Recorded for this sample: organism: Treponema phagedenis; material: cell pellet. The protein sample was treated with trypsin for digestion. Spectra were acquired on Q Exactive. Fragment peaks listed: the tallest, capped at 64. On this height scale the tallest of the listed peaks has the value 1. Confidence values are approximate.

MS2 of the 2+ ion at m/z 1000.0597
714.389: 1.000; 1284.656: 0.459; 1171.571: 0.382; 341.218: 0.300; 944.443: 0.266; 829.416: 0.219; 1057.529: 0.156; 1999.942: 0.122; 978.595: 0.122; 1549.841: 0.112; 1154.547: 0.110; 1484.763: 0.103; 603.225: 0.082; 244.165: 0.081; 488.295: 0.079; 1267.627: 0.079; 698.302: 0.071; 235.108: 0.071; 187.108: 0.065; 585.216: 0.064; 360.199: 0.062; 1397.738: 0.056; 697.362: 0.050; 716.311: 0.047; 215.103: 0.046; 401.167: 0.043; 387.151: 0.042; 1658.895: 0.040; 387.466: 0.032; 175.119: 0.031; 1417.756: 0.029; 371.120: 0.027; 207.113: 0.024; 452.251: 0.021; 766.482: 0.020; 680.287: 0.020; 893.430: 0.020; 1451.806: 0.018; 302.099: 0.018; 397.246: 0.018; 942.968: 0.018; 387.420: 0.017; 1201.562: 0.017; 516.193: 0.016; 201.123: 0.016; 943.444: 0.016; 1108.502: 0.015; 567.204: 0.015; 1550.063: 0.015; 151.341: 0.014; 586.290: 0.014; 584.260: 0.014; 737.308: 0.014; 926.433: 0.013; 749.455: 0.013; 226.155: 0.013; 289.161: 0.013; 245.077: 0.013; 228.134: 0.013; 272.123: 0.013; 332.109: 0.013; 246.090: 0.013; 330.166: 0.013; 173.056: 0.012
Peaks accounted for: 244.17 [y2+ +PK], 341.22 [y3+ +P], 978.60 [y9+], 1451.81 [y13+], 235.11 [b2+ +YA], 893.43 [b8+], 1417.76 [b13+], 1658.90 [b15+ +IQ], 226.16 [y2-H2O+], 452.25 [y4-NH3+], 207.11 [a2+]
Likeliest peptide: YAVTLDTEKPSIVIQPPK [good, 90%]
Matched intensity: 15% | Bonds covered: 7 of 17 | Neutral mass: 1998.105 Da | Order not shown by the fragments: Y1-A2, V3-L5, D6-E8, P10-V13, I14-Q15, P17-K18
Probable co-eluting peptide: DVGDESILNIDDPEKANR/2 at m/z 1000.48, with 175.12 [y1+], 215.10 [b2+], 272.12 [b3+], 289.16 [y2+], 360.20 [y3+], 387.15 [b4+], 488.30 [y4+], 516.19 [b5+], 603.23 [b6+], 714.39 [y6+], 716.31 [b7+], 829.42 [y7+], 944.44 [y8+], 1057.53 [y9+], 1171.57 [y10+], 1284.66 [y11+], 1397.74 [y12+], 1484.76 [y13+]